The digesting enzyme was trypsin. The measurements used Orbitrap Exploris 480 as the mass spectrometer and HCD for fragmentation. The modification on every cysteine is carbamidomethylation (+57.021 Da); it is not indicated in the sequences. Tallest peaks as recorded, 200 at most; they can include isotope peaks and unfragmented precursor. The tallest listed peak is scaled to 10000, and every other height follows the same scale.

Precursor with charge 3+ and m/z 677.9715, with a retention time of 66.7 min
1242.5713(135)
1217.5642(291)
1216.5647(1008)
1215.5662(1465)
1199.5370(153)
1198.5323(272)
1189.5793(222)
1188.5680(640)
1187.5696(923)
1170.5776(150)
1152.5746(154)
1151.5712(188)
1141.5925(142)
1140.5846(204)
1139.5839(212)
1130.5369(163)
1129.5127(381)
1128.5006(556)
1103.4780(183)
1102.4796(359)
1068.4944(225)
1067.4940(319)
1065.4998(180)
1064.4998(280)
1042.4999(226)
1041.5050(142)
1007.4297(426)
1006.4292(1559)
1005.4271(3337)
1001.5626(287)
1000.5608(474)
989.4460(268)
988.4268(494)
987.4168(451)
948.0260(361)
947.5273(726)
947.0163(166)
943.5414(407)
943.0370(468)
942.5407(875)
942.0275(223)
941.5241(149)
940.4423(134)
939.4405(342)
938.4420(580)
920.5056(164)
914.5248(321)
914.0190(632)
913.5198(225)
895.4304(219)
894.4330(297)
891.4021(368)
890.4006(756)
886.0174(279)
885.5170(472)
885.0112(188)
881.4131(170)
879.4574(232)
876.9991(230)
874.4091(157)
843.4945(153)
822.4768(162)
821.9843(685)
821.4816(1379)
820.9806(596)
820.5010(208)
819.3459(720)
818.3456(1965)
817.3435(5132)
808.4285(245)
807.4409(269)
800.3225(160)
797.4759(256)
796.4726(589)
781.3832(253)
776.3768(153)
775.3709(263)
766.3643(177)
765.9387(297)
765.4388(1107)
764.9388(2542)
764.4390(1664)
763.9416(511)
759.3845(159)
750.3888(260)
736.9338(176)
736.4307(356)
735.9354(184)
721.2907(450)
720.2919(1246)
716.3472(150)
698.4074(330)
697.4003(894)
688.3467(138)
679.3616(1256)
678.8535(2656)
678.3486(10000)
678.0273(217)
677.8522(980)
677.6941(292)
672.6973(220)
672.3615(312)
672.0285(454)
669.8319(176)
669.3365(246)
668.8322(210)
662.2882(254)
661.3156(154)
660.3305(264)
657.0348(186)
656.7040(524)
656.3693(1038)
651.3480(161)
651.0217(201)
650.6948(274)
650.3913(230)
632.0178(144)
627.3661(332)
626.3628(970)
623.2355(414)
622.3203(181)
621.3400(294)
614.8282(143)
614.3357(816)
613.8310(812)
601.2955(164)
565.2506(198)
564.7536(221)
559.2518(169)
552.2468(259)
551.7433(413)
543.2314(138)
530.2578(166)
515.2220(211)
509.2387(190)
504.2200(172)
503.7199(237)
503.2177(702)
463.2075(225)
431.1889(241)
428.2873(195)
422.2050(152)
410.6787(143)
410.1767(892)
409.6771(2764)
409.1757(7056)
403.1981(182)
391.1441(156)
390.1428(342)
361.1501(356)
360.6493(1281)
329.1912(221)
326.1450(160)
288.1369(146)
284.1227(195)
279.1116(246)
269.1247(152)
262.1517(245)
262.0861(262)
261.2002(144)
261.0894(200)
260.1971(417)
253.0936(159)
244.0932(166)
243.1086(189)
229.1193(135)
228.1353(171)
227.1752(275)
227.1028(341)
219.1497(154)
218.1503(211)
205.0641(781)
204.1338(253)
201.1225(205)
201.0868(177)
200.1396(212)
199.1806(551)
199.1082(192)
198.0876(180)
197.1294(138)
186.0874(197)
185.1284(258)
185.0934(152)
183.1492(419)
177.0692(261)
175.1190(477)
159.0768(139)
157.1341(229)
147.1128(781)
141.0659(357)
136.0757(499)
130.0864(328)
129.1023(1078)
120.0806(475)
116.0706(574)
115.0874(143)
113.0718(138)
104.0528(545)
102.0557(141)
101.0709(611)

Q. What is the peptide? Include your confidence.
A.
1. NERDFLDDPIPPCGACR	very high

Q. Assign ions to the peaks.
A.
- 409.1757: y7++
- 817.3435: y7
- 1005.4271: b8
- 409.6771: y7++ 13C
- 818.3456: y7 13C
- 1006.4292: b8 13C
- 1215.5662: b10
- 360.6493: y6++
- 720.2919: y6
- 1216.5647: b10 13C
- 1187.5696: a10
- 410.1767: y7++ 13C2
- 890.4006: b7
- 819.3459: y7 13C2
- 503.2177: b8++
- 1188.5680: a10 13C
- 988.4268: b8-H2O 13C
- 175.1190: y1
- 120.0806: imm F
- 987.4168: b8-H2O
- 721.2907: y6 13C
- 1007.4297: b8 13C2
- 623.2355: y5
- 551.7433: b9++
- 891.4021: b7 13C
- 1102.4796: b9
- 361.1501: y6++ 13C
- 1217.5642: b10 13C2
- 1198.5323: b10-NH3
- 775.3709: b6
- 552.2468: b9++ 13C
- 662.2882: b5
- 503.7199: b8++ 13C
- 463.2075: y4
- 1189.5793: a10 13C2
- 515.2220: b4
- 201.1225: int LD-CO
- 1103.4780: b9 13C
- 504.2200: b8++ 13C2
- 244.0932: b2
- 800.3225: y7-NH3
- 1199.5370: b10-NH3 13C
- 776.3768: b6 13C
- 410.6787: y7++ 13C3
- 102.0557: imm E
- 543.2314: b9-NH3++
- 229.1193: int LD
Looks chimeric with: GVMEGMQLSMSGK (2+), giving y1 147.1128, y2 204.1338, b3 288.1369, y4 422.2050, y5 509.2387, y6 622.3203, y9 938.4420